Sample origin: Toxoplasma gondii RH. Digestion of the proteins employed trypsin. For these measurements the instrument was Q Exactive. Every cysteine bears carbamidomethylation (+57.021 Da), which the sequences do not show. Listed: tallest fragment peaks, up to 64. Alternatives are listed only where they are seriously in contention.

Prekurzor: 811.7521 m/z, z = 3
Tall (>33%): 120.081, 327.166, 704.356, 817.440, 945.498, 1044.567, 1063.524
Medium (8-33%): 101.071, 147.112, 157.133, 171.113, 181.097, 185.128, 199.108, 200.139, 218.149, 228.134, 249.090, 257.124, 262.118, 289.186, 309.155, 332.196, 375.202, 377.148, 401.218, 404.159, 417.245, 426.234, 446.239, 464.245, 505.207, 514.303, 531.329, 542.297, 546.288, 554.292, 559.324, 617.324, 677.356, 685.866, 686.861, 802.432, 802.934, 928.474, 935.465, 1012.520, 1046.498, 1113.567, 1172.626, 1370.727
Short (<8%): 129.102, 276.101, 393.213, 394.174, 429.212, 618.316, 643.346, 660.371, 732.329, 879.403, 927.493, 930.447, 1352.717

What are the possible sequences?
ALFNLTM(+15.99)QQPTQVQLSAEQAAK
Confidence: confident

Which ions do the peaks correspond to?
147.112 (y1), 218.149 (y2), 289.186 (y3), 417.245 (y4), 546.288 (y5), 617.324 (y6), 704.356 (y7), 817.440 (y8), 945.498 (y9), 1044.567 (y10), 1172.626 (y11), 1370.727 (y13), 685.866 (y13++), 185.128 (b2), 332.196 (b3), 446.239 (b4), 559.324 (b5), 660.371 (b6), 935.465 (b8), 1063.524 (b9), 129.102 (y1-H2O), 200.139 (y2-H2O), 927.493 (y9-H2O), 928.474 (y9-NH3), 464.245 (y9-H2O++), 1352.717 (y13-H2O), 677.356 (y13-NH3++), 429.212 (b4-NH3), 542.297 (b5-NH3), 643.346 (b6-NH3), 1046.498 (b9-NH3), 157.133 (a2), 531.329 (a5), 171.113 (internal PT-CO), 181.097 (internal PT-H2O), 199.108 (internal PT), 228.134 (internal NL), 249.090 (internal TM(+15.99)), 257.124 (internal QQ), 262.118 (internal FN), 276.101 (internal M(+15.99)Q), 309.155 (internal QPT-H2O), 327.166 (internal QPT), 375.202 (internal LFN), 377.148 (internal TM(+15.99)Q), 404.159 (internal M(+15.99)QQ), 426.234 (internal PTQV), 505.207 (internal TM(+15.99)QQ), 554.292 (internal PTQVQ), 101.071 (Imm-Q), 120.081 (Imm-F)